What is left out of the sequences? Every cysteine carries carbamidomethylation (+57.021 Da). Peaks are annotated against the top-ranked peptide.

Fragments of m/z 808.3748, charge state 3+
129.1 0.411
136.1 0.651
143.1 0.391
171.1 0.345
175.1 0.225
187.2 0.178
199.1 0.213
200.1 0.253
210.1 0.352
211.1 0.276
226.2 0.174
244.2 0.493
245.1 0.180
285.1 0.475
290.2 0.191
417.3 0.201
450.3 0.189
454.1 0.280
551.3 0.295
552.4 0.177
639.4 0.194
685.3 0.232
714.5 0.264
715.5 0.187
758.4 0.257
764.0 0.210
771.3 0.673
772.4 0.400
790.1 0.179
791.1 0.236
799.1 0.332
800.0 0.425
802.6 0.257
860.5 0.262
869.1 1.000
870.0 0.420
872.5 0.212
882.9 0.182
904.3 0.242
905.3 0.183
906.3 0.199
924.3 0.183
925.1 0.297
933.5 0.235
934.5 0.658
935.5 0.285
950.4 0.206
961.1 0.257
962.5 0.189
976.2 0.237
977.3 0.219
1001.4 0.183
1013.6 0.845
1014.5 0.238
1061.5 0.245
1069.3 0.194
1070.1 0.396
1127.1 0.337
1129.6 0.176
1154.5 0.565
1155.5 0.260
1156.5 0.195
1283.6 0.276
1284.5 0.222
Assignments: 175.1 -> y(1), 450.3 -> y(4), 551.3 -> y(5), 714.5 -> y(6), 771.3 -> y(7), 934.5 -> y(8), 1154.5 -> y(10), 1283.6 -> y(11), 869.1 -> y(15)^2, 933.5 -> y(16)^2, 1013.6 -> y(17)^2, 1070.1 -> y(18)^2, 1127.1 -> y(19)^2, 171.1 -> b(2), 285.1 -> b(3), 143.1 -> a(2), 802.6 -> prec-H2O^3, 136.1 -> immonium Y, 772.4 -> y(7) isotope, 935.5 -> y(8) isotope, 1155.5 -> y(10) isotope, 1284.5 -> y(11) isotope
Possible identities:
1. GLNLCEPNNKEGYYGYTGAFR (99%)
PTMs: only the fixed ones
Calculated monoisotopic mass: 2422.1012 Da
Precursor mass error: +0.6 ppm
Share of listed intensity explained: 48%
Cleavages seen: 13 of 20
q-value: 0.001
Order not fixed by the main ion series: G1-L2, P7-K10, G12-Y13, G18-F20

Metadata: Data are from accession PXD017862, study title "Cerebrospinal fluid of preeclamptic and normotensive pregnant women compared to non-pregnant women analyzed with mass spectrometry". Sample species: Homo sapiens. Sample conditions: material: cerebrospinal fluid; clinical group: non-pregnant. Enzymatic digestion was performed using trypsin. Mass spectrometer Orbitrap Fusion Lumos, fragmentation HCD. Fragments were measured at unit resolution, so match them within 0.5 m/z.